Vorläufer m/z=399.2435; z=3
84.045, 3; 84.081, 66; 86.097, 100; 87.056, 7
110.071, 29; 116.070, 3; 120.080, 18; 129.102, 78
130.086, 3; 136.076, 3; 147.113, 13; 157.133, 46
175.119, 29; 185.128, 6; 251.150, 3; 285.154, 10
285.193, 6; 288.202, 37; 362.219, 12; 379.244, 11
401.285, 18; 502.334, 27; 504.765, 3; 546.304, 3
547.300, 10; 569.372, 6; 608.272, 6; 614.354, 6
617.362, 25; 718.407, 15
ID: KIHVTDTILR (secure, 99%)
Modified residues: none; Elemental formula: C53H94N16O15; Monoisotopic mass: 1194.7085 Da; Precursor mass error: +0.2 ppm; Protein match: Pyruvate carboxylase subunit B (pycB, Q88C37); Location: 4-13; Order not shown by the fragments: K1-H3
Fragment ions:
* 175.119 = y1
* 288.202 = y2
* 401.285 = y3
* 502.334 = y4
* 617.362 = y5
* 718.407 = y6
* 379.244 = b3
* 362.219 = b3-NH3
* 251.150 = int. IH
* 84.081 = imm K-NH3
* 86.097 = imm L/I
* 110.071 = imm H

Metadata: The biological source of the sample is Pseudomonas putida KT2440. The sample: strain: PaW85 (KT2440 isogenic); material: whole cells; genotype: wild type; medium: M9 glucose + casamino acids; time: mid-log phase. Cleavage enzyme: trypsin. Analysis was carried out on LTQ Orbitrap XL.